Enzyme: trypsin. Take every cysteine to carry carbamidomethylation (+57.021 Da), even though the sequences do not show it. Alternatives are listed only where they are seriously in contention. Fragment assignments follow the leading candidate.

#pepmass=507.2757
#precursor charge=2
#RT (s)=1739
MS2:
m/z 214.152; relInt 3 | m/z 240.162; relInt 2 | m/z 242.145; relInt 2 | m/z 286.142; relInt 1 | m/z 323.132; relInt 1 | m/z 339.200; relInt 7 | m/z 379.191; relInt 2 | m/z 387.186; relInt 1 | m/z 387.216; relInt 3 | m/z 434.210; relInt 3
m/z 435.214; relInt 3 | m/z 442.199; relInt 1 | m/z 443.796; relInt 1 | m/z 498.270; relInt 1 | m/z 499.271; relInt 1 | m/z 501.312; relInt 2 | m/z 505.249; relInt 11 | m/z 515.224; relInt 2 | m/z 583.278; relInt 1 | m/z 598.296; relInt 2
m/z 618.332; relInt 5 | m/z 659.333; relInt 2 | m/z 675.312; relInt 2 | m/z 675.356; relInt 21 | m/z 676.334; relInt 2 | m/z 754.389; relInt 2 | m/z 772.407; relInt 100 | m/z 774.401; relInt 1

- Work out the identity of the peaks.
  y3 +MQR at 434.210, y4 +A at 505.249, y5 +L at 618.332, y6 +G at 675.356, y7 +P at 772.407, b2 +QL at 242.145, b3 +P at 339.200, y2-NH3 at 286.142, b4-NH3 at 379.191, a2 at 214.152, precursor-H2O^2 at 498.270, internal PGLAMQ at 598.296

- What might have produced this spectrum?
  1. QLPGLAMQR, 99%

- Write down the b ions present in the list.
  b2 and b3.

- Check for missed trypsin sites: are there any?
  No missed sites.

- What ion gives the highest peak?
  m/z 772.407 is labelled y7, which refers to the last 7 residues (PGLAMQR), charge 1+.

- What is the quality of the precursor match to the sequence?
  m/z (calc) = 507.2817; error = -11.8 ppm.